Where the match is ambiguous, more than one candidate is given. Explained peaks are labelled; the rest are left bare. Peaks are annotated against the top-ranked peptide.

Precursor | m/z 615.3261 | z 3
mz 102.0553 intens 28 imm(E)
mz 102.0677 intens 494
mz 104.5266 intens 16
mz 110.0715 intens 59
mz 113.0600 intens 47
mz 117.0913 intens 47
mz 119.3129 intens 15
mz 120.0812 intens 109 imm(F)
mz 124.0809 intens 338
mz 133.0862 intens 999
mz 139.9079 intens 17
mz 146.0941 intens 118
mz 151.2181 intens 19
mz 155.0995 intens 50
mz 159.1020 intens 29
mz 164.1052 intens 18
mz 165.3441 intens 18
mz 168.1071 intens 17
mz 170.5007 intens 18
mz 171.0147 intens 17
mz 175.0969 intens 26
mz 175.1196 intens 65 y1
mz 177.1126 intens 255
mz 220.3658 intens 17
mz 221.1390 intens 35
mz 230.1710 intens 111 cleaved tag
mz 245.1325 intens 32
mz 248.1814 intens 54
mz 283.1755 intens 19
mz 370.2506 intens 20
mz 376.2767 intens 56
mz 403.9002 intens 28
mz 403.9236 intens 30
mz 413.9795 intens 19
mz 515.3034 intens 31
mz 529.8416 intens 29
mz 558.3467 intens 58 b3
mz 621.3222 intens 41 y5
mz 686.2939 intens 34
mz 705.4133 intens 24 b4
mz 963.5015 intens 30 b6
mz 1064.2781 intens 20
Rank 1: [TMT6plex]-QLSFEEFIMLMAR - probable
Elemental formula: C81[13C]4H135N18[15N]O22S2
Matched intensity: 13%
Cleavages seen: 5 of 12
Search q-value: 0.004
Species: Homo sapiens
Measured neutral mass: 1842.956 Da
Residues whose order the peaks leave open: Q1-S3, F7-I8, M9-A12

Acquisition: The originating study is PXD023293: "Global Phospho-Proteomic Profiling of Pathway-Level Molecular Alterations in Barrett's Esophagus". The sample is from Homo sapiens. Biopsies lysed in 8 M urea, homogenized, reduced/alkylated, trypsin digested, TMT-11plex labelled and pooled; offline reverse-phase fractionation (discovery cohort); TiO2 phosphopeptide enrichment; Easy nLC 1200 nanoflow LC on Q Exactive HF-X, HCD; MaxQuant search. The sample: material: esophageal biopsy; multiplexed: Barrett's esophagus, paired adjacent normal and non-Barrett's control biopsies. Proteolysis: trypsin. Note that the instrument was Q Exactive HF-X. Fragment peaks have been charge-reduced to 1+ wherever their charge could be determined.